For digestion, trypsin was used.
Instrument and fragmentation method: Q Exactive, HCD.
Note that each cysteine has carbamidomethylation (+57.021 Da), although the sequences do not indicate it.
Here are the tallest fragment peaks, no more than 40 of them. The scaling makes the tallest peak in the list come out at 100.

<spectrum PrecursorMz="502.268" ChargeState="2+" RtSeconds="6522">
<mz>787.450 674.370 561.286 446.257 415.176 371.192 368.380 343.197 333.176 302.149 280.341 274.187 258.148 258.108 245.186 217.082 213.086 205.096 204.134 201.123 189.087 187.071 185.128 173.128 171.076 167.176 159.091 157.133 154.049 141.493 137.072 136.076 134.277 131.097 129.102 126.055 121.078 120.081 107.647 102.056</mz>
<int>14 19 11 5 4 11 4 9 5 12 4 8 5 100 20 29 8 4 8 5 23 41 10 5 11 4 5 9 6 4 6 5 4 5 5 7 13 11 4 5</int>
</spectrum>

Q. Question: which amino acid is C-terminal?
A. Lysine, written K.

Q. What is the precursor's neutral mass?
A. Using (m/z − 1.00728) × 2, the mass is 1002.521 Da.

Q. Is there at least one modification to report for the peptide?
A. No modifications to list.

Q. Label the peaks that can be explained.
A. 102.056 (immonium E) | 129.102 (y1-H2O) | 189.087 (a2) | 204.134 (y2) | 217.082 (b2) | 333.176 (y3) | 446.257 (y4) | 561.286 (y5) | 674.370 (y6) | 787.450 (y7)

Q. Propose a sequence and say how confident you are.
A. SEILDLEGK [0.99]

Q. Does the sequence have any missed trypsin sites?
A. Missed cleavages: none.

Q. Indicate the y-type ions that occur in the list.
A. y2, y3, y4, y5, y6 and y7.

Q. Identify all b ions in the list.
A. b2.